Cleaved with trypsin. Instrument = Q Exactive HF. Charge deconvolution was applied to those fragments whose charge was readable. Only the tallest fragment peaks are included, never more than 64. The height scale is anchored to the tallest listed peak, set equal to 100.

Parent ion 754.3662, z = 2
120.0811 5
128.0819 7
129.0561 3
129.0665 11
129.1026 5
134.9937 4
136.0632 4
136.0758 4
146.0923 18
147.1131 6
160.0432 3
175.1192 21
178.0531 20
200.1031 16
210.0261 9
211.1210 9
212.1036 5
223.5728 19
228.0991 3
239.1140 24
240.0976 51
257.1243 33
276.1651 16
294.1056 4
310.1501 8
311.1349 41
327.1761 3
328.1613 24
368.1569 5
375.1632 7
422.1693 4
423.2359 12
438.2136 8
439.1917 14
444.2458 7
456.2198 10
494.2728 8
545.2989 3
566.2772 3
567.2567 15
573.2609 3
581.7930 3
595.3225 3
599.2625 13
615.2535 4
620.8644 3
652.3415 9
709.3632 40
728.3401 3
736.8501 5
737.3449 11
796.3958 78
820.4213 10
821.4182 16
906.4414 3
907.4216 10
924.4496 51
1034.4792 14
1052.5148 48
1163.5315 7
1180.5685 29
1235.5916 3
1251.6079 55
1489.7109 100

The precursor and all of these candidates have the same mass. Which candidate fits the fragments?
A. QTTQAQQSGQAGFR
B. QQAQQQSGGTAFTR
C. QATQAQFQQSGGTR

The answer is B.

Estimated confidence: secure
Peak assignments: 796.3958: y8; 1251.6079: y12; 240.0976: b2-NH3; 924.4496: y9; 1052.5148: y10; 311.1349: b3-NH3; 709.3632: y7; 257.1243: b2; 1180.5685: y11; 239.1140: b2-H2O; 328.1613: b3; 175.1192: y1; 200.1031: QA internal; 276.1651: y2; 567.2567: b5-NH3; 439.1917: b4-NH3; 423.2359: y3; 907.4216: y9-NH3; 456.2198: b4; 652.3415: y6; 494.2728: y4; 438.2136: b4-H2O; 310.1501: b3-H2O; 120.0811: immonium F; 595.3225: y5; 906.4414: y9-H2O